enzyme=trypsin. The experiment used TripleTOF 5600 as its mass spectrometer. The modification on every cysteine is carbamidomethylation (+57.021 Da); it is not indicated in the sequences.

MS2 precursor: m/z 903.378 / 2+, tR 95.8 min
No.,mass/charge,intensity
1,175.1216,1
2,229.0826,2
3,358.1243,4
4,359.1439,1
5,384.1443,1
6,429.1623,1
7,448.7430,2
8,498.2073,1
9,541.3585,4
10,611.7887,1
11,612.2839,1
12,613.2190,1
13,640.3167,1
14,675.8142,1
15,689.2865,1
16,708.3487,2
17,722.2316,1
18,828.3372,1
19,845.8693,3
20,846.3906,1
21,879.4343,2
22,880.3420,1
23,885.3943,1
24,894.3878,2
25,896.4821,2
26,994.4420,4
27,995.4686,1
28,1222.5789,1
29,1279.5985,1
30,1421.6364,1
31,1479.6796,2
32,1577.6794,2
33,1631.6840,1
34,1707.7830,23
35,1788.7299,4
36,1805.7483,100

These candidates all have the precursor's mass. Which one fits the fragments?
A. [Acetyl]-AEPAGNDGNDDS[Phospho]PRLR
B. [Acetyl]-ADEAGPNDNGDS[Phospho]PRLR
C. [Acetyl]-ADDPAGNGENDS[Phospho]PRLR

It is B, [Acetyl]-ADEAGPNDNGDS[Phospho]PRLR. Matches (b and y ions) = 3 for A, 9 for B and 5 for C.

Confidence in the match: secure, 99%
Matched peaks: 175.1216 -> y1 | 229.0826 -> b2 | 358.1243 -> b3 | 429.1623 -> b4 | 448.7430 -> y8-H3PO4^2+ | 541.3585 -> y4 | 611.7887 -> y11-H3PO4^2+ | 640.3167 -> y12-H3PO4^2+ | 689.2865 -> y12^2+ | 708.3487 -> y5 | 894.3878 -> prec-H2O^2+ | 896.4821 -> y8-H3PO4 | 994.4420 -> y8 | 1222.5789 -> y11-H3PO4 | 1279.5985 -> y12-H3PO4 | 1479.6796 -> y14-H3PO4 | 1577.6794 -> y14 | 1805.7483 -> prec